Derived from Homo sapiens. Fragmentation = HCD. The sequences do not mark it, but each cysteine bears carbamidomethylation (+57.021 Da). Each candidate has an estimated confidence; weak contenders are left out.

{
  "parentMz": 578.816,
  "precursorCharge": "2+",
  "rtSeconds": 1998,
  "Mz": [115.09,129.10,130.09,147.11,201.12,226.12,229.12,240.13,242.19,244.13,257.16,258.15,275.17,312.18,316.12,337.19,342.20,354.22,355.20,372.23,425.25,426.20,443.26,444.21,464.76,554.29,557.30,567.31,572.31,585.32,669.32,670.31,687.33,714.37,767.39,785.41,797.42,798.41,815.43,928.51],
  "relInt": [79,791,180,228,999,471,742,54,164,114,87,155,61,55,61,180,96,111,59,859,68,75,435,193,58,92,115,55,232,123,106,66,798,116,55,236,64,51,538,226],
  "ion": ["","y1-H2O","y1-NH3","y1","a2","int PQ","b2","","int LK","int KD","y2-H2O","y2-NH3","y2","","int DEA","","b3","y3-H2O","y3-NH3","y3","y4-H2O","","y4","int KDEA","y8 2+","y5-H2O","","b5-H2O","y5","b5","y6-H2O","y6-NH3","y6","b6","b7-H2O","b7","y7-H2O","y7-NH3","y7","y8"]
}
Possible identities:
1) DLLKDEAPQK, probability 99%
Molecular formula: C50H85N13O18
Matched intensity: 94%
Bond coverage: 8 of 9
Taxon: Homo sapiens
Measured neutral mass: 1155.617 Da